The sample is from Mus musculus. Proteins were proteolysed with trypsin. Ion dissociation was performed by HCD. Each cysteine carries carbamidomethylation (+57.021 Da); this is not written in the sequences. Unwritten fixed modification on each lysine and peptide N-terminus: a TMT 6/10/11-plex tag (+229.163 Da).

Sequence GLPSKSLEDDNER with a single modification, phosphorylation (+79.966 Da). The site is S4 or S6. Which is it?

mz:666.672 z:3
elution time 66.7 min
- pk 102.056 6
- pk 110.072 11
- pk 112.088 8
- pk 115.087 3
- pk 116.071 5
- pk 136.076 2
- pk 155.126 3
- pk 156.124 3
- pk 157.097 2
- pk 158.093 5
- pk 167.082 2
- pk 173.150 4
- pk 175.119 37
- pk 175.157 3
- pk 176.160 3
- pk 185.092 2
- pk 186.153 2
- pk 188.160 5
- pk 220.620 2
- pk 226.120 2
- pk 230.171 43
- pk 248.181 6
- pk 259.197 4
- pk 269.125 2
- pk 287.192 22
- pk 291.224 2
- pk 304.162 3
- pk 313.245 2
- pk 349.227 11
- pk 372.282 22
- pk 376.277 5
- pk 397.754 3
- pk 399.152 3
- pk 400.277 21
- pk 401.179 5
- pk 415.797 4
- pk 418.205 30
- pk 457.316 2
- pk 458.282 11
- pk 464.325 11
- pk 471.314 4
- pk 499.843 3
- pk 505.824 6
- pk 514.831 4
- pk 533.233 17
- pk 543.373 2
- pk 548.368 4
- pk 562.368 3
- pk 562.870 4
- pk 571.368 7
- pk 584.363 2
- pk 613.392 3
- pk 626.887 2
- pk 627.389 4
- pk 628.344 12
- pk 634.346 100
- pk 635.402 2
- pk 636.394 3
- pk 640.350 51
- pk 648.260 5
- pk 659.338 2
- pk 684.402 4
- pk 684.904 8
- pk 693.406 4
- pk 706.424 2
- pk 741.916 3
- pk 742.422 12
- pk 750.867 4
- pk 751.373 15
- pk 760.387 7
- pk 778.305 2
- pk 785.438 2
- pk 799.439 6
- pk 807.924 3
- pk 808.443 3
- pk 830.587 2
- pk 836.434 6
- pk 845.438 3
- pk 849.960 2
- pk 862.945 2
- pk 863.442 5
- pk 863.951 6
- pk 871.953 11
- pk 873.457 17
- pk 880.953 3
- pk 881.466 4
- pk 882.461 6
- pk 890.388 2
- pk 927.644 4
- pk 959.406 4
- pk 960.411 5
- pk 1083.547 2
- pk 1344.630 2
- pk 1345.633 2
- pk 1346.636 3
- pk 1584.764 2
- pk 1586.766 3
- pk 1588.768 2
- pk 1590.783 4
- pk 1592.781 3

Supporting ion data: b_5 2+ at 471.314 and b_4 at 584.363. Fit: S6, not S4. GLPSKS[+79.9663]LEDDNER, with S6 as the site.

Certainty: firm, 99%
Identified fragments: 102.056 (immonium E), 112.088 (immonium R-NH3), 158.093 (y_1-NH3), 175.119 (y_1), 230.171 (intact tag), 259.197 (a_1), 287.192 (b_1), 304.162 (y_2), 372.282 (a_2), 400.277 (b_2), 401.179 (y_3-NH3), 418.205 (y_3), 471.314 (b_5 2+), 505.824 (b_6-H3PO4 2+), 533.233 (y_4), 562.368 (b_7-H3PO4 2+), 562.870 (b_7-H3PO4 2+ isotope), 584.363 (b_4), 626.887 (b_8-H3PO4 2+), 648.260 (y_5), 684.402 (b_9-H3PO4 2+), 741.916 (b_10-H3PO4 2+), 890.388 (y_7), 959.406 (y_8-H3PO4), 960.411 (y_8-H3PO4 isotope)